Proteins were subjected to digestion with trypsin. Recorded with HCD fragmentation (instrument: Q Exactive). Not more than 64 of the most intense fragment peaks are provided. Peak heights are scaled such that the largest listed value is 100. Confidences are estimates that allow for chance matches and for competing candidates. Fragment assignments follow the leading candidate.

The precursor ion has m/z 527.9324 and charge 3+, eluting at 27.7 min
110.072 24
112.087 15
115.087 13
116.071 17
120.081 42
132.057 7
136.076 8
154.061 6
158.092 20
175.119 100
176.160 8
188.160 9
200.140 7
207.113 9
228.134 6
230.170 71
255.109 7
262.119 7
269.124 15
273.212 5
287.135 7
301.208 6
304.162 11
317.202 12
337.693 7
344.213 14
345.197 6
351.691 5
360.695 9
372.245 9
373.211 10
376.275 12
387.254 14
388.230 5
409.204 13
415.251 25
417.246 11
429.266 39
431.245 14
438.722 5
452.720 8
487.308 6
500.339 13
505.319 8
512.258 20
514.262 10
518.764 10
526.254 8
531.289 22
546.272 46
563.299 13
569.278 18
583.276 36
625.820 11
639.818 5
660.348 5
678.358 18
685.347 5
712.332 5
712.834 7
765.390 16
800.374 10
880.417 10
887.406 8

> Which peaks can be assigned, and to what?
y1 +R = 175.119 | y2 +E = 304.162 | y3 +L = 417.246 | y4 +N = 531.289 | y5 +F = 678.358 | y6 +S = 765.390 | y7 +N[+0.9840] = 880.417 | y8(2+) +R = 518.764 | b1 +[+229.1629]-S = 317.202 | b2 +N = 431.245 | b3 +D = 546.272 | b4(2+) +R = 351.691 | b5(2+) +N[+0.9840] = 409.204 | b6(2+) +S = 452.720 | b7(2+) +F = 526.254 | b8(2+) +N = 583.276 | b9(2+) +L = 639.818 | y1-17 = 158.092 | y2-17 = 287.135 | y4-17 = 514.262 | y5-18 = 660.348 | b4-17 = 685.347 | b5-17 = 800.374 | b6-17 = 887.406 | NL-28 internal = 200.140 | NL internal = 228.134 | FN internal = 262.119 | Imm-R-17 = 112.087 | Imm-F = 120.081 | cleaved tag = 230.170

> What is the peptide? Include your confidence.
[+229.1629]-SNDRN[+0.9840]SFNLER 0.99

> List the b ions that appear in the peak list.
b1, b2, b3, b4, b5, b6, b7, b8 and b9.

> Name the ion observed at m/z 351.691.
Ion b4(2+) is the peak at m/z 351.691: the first 4 residues (SNDR), charge 2+.